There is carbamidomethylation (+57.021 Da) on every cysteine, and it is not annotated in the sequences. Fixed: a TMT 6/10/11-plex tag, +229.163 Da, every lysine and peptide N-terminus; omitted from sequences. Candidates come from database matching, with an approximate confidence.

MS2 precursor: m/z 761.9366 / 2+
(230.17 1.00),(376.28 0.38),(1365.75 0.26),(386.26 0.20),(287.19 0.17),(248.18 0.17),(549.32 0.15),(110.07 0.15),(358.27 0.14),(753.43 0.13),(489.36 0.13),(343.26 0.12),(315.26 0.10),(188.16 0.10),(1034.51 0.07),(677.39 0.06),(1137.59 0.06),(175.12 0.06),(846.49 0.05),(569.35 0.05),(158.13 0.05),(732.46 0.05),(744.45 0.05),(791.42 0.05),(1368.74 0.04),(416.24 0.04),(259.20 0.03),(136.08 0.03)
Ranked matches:
#1 GVYQNNEIK (prob. 99%)
Modified residues: only the fixed ones | Bond coverage: 7 of 8 | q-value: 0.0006 | Organism: Felis catus | Observed mass: 1521.859 Da
Fragment annotation: 230.17 = tag ion, 376.28 = y1+, 386.26 = b2+, 287.19 = b1+, 549.32 = b3+, 358.27 = a2+, 753.43 = p-NH3++, 489.36 = y2+, 1034.51 = b7+, 677.39 = b4+, 1137.59 = y7+, 846.49 = y5+, 732.46 = y4+, 791.42 = b5+, 259.20 = a1+, 136.08 = immonium Y

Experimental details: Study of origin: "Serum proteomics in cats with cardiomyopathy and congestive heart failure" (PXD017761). The sample was sourced from Felis catus. Sample conditions: material: serum. Protease for the digest: trypsin. The mass spectrometer used for acquisition was Q Exactive.